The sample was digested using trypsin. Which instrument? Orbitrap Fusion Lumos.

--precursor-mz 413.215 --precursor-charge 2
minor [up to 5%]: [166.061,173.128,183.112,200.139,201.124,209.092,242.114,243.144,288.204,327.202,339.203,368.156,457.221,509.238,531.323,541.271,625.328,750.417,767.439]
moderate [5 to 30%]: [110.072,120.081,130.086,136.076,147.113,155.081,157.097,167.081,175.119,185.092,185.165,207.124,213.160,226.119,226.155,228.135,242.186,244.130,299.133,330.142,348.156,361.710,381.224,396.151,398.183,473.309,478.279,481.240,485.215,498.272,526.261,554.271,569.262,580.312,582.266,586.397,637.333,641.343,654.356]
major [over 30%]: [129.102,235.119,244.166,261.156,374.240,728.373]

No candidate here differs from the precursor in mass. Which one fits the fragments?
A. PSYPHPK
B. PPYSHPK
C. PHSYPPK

A, which is PSYPHPK.

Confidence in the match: firm, 99%
Fragment ions:
  110.07 imm. H
  129.10 y1-H2O
  130.09 y1-NH3
  136.08 imm. Y
  147.11 y1
  157.10 a2
  167.08 b2-H2O
  185.09 b2
  226.16 y2-H2O
  244.17 y2
  330.14 b3-H2O
  348.16 b3
  381.22 y3
  398.18 YPH internal
  478.28 y4
  485.22 SYPH internal
  554.27 a5
  582.27 b5
  641.34 y5
  728.37 y6